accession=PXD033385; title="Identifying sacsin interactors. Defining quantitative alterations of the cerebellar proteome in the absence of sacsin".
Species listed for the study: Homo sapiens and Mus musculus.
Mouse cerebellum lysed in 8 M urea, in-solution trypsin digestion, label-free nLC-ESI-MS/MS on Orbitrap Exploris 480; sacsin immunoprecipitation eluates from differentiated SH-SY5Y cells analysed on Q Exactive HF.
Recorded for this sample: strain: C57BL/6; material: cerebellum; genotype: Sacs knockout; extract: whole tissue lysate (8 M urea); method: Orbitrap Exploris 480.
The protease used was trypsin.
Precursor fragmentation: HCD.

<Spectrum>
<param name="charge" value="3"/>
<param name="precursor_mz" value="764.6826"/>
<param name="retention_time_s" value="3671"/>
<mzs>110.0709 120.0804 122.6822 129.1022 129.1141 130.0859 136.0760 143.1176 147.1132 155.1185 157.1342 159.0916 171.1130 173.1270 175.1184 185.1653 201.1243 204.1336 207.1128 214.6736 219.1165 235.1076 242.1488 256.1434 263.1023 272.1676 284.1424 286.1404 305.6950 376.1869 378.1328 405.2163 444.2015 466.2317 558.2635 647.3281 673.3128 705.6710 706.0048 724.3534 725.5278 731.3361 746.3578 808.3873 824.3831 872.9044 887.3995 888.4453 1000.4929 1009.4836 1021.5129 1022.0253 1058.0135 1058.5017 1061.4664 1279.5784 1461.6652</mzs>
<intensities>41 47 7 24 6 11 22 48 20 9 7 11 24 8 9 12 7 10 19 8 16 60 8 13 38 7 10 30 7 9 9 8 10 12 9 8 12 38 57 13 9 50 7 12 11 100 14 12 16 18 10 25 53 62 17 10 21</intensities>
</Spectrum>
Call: GLDFDPWPNNRGDNEVFDGK
Confidence: high
Modified residues: none
Precursor mass error: +0.7 ppm
Matched intensity: 40%
Cleavages seen: 9 of 19
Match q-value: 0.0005
Species: Mus musculus
Residues whose order the peaks leave open: G1-L2, F4-D5, P8-D13, N14-V16, F17-D18
Peak assignments: 872.9044 = y15(2+), 731.3361 = y13(2+), 143.1176 = a2, 120.0804 = imm. F, 286.1404 = b3, 171.1130 = b2, 129.1022 = y1-H2O, 1461.6652 = y13, 147.1132 = y1, 1061.4664 = y18(2+), 808.3873 = y7, 466.2317 = y4, 130.0859 = y1-NH3, 824.3831 = y14(2+), 159.0916 = imm. W, 204.1336 = y2, 378.1328 = DFD internal, 376.1869 = LDF internal, 129.1141 = imm. R